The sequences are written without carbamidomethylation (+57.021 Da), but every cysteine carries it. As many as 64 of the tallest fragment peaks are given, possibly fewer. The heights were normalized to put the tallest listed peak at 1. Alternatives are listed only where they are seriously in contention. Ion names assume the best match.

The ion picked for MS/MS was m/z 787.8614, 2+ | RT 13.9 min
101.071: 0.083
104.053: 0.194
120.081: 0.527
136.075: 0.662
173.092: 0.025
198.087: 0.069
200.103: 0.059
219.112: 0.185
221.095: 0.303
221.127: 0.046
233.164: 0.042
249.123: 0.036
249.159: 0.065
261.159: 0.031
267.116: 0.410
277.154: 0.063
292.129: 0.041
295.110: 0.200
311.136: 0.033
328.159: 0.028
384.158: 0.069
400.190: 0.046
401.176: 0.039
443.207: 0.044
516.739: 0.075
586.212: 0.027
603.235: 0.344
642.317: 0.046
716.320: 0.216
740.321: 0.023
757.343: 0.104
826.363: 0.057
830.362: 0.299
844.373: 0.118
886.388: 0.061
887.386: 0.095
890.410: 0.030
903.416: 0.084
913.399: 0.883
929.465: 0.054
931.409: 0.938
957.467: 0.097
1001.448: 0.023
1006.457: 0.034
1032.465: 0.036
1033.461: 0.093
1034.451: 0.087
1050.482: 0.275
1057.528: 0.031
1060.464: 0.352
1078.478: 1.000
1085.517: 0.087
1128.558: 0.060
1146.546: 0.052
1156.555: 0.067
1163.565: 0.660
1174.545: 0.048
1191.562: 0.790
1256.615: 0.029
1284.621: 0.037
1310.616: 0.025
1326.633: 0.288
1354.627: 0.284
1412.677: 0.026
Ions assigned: {"y2+ +MA": 221.095, "y3+ +Y": 384.158, "y10+": 1174.545, "b3+ +RDE": 401.176, "b5+ +SD": 603.235, "b6+ +I": 716.320, "b7+ +N": 830.362, "b8+ +T": 931.409, "b9+ +F": 1078.478, "b10+ +I": 1191.562, "b11+ +Y": 1354.627, "b5-NH3+": 586.212, "b8-H2O+": 913.399, "b9-H2O+": 1060.464, "a8+": 903.416, "a9+": 1050.482, "a10+": 1163.565, "a11+": 1326.633, "int TF-CO": 221.127, "int FI-CO": 233.164, "int TF": 249.123, "int IY-CO": 249.159, "int FI": 261.159, "int YM-CO": 267.116, "int IY": 277.154, "int YM": 295.110, "Imm-M": 104.053, "Imm-F": 120.081, "Imm-Y": 136.075}
First choice: RDESDINTFIYMA
Estimated confidence: 0.99
Error: -0.0 ppm
Bond coverage: 8 of 12
Stretches of unproven order: R1-E3, S4-D5, M12-A13

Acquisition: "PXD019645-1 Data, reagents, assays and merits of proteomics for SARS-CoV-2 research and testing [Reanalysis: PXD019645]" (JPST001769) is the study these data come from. Proteins were subjected to digestion with trypsin. The mass spectrometer used for acquisition was Orbitrap Fusion Lumos.